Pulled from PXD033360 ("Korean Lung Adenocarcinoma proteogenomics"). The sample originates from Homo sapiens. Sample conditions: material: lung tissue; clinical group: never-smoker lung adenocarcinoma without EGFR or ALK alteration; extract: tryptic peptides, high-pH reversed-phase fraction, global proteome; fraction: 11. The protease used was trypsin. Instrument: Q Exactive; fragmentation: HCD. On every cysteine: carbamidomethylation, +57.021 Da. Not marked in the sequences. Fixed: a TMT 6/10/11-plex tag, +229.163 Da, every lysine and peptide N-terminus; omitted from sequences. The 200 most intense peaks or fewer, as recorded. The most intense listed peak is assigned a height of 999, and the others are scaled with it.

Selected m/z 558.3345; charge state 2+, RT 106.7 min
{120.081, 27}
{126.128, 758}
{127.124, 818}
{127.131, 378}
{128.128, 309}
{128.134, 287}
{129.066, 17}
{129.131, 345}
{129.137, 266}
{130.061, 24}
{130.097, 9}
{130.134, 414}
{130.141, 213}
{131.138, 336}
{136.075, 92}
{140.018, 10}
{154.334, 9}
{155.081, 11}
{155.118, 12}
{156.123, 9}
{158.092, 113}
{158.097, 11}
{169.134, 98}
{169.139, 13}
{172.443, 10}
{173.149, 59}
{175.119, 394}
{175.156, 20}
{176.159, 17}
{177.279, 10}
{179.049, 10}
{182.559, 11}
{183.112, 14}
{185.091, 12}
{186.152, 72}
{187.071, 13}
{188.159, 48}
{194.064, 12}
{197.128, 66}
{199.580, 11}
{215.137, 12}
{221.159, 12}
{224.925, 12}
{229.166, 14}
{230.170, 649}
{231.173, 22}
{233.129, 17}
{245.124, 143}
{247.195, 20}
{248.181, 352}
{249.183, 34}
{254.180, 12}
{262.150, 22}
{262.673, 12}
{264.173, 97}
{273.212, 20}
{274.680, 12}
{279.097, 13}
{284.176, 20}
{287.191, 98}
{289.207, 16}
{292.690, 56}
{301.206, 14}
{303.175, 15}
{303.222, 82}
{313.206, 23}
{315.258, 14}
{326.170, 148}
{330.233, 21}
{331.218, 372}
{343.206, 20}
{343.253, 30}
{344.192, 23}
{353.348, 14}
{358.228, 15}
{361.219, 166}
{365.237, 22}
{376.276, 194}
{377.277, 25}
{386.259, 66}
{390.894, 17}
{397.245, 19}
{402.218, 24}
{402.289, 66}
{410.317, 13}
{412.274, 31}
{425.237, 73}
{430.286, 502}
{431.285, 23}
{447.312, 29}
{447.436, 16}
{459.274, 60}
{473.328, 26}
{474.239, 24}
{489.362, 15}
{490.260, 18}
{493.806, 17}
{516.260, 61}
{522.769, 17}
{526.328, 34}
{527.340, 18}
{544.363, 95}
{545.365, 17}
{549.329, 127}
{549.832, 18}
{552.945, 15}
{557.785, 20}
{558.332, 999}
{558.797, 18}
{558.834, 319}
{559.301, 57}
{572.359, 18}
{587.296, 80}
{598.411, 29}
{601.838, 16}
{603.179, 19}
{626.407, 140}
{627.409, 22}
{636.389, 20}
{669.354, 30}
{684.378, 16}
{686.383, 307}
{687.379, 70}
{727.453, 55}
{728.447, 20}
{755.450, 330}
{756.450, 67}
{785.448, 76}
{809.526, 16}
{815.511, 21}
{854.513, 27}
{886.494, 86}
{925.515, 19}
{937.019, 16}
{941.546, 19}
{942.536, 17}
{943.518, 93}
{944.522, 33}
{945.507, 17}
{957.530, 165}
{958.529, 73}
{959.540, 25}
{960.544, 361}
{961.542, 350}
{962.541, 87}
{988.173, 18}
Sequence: TVPVEVSR
Conf.: confident
Could also be: nothing close
Mods: only the fixed ones
Chemical formula: C46[13C]4H87N12[15N]O15
Calculated mass: 1114.6549 Da
Precursor mass error: -0.4 ppm
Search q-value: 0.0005
Protein match: Clusterin (CLU, P10909)
Location: 418-425
Species: Homo sapiens
Measured neutral mass: 1114.654 Da
Residues the ladder does not order: none
What each peak is: tag reporter = 126.128; tag reporter = 127.124; tag reporter = 127.131; tag reporter = 128.128; tag reporter = 128.134; tag reporter = 129.131; tag reporter = 129.137; tag reporter = 130.134; tag reporter = 130.141; tag reporter = 131.138; y1-NH3 = 158.092; int VP-CO = 169.134; y1 = 175.119; int VP = 197.128; tag ion = 230.170; tag ion 13C = 231.173; y2-NH3 = 245.124; y2 = 262.150; a1 = 303.222; int PVE = 326.170; b1 = 331.218; y3-H2O = 343.206; y3-NH3 = 344.192; y3 = 361.219; a2 = 402.289; b2-H2O = 412.274; int VPVE = 425.237; b2 = 430.286; y4 = 490.260; b3 = 527.340; p-H2O++ = 549.329; p-H2O++ 13C = 549.832; p++ = 558.332; p++ 13C = 558.834; a4 = 598.411; b4 = 626.407; b4 13C = 627.409; y6-NH3 = 669.354; y6 = 686.383; y6 13C = 687.379; a5 = 727.453; b5 = 755.450; b5 13C = 756.450; y7 = 785.448; b6 = 854.513; b7 = 941.546